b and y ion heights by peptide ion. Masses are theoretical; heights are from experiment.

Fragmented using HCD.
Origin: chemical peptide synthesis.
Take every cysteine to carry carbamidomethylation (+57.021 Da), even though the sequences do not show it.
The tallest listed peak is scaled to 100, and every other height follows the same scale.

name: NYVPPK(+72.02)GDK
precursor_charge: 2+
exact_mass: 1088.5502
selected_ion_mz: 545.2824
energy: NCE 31
975.5146 / 1 (y8)
828.4250 / 1 (b7)
812.4512 / 15 (y7)
713.3828 / 100 (y6)
616.3301 / 17 (y5)
519.2773 / 5 (y4)
406.7292 / 1 (y7(2+))
377.1819 / 32 (b3)
357.1951 / 13 (y6(2+))
319.1612 / 3 (y3)
278.1135 / 36 (b2)
260.1423 / 1 (y4(2+))
147.1128 / 9 (y1)
$$$$

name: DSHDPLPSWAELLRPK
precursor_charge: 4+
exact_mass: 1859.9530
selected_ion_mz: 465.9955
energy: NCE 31
1099.6259 / 5 (y9)
1012.5938 / 10 (y8)
826.5145 / 34 (y7)
755.4774 / 25 (y6)
665.2889 / 29 (b6)
626.4348 / 6 (y5)
598.8430 / 100 (y10(2+))
552.2049 / 40 (b5)
550.3166 / 26 (y9(2+))
513.3508 / 24 (y4)
506.8005 / 5 (y8(2+))
455.1521 / 56 (b4)
400.2667 / 13 (y3)
399.5644 / 52 (y10(3+))
340.1252 / 13 (b3)
244.1656 / 15 (y2)
228.0797 / 8 (b4(2+))
147.1128 / 21 (y1)
$$$$

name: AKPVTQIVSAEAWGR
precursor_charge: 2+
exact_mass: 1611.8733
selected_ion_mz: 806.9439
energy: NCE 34
1413.7485 / 67 (y13)
1316.6957 / 18 (y12)
1217.6273 / 98 (y11)
1116.5796 / 44 (y10)
988.5211 / 58 (y9)
875.4370 / 100 (y8)
837.5193 / 1 (b8)
776.3686 / 61 (y7)
771.4254 / 6 (y14(2+))
738.4509 / 2 (b7)
707.3779 / 22 (y13(2+))
689.3365 / 13 (y6)
625.3668 / 1 (b6)
618.2994 / 6 (y5)
489.2568 / 18 (y4)
418.2197 / 5 (y3)
396.2605 / 3 (b4)
297.1921 / 2 (b3)
232.1404 / 5 (y2)
200.1394 / 12 (b2)
175.1190 / 30 (y1)
$$$$

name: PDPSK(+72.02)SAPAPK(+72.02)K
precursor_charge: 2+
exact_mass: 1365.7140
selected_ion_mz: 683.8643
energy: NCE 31
1269.6685 / 5 (y11)
1220.6157 / 1 (b11)
1154.6416 / 35 (y10)
1057.5887 / 13 (y9)
1020.4996 / 1 (b10)
970.5568 / 12 (y8)
923.4469 / 9 (b9)
852.4098 / 1 (b8)
770.4407 / 39 (y7)
755.3570 / 8 (b7)
683.4086 / 39 (y6)
635.3379 / 5 (y11(2+))
612.3715 / 54 (y5)
610.8115 / 1 (b11(2+))
597.2878 / 8 (b5)
577.8244 / 100 (y10(2+))
529.2980 / 3 (y9(2+))
515.3188 / 6 (y4)
510.7535 / 1 (b10(2+))
485.7820 / 2 (y8(2+))
444.2816 / 81 (y3)
426.7085 / 1 (b8(2+))
397.1718 / 5 (b4)
378.1821 / 1 (b7(2+))
347.2289 / 8 (y2)
310.1397 / 3 (b3)
213.0870 / 48 (b2)
147.1128 / 17 (y1)
$$$$